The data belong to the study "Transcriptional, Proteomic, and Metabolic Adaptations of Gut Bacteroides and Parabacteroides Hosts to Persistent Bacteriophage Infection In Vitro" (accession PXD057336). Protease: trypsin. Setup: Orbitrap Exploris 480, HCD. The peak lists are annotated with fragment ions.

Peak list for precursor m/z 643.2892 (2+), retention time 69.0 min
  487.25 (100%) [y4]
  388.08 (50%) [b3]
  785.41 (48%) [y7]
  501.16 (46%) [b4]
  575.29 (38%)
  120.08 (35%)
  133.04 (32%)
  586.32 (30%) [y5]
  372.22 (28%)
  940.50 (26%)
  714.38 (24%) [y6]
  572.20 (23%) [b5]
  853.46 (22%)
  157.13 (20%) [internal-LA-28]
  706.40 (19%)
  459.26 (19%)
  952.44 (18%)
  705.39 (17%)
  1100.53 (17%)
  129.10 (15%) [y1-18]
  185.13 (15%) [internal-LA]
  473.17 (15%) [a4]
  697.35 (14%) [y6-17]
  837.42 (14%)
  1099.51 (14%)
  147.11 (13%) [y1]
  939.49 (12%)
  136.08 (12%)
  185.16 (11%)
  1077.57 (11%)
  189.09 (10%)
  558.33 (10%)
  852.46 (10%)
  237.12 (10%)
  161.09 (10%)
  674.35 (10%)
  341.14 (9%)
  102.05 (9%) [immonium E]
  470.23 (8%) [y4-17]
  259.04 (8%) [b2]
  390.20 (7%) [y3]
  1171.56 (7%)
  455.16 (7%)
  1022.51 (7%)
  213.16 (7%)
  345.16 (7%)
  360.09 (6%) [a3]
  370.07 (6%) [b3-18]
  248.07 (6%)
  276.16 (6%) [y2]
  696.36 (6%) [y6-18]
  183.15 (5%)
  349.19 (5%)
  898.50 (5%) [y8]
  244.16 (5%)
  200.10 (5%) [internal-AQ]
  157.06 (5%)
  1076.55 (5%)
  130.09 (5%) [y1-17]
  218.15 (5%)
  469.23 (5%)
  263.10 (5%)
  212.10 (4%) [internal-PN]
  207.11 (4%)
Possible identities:
  C[+39.9949]DELAQVPNEK, 0.75
  anything else, 0.25
Precursor neutral mass: 1284.564 Da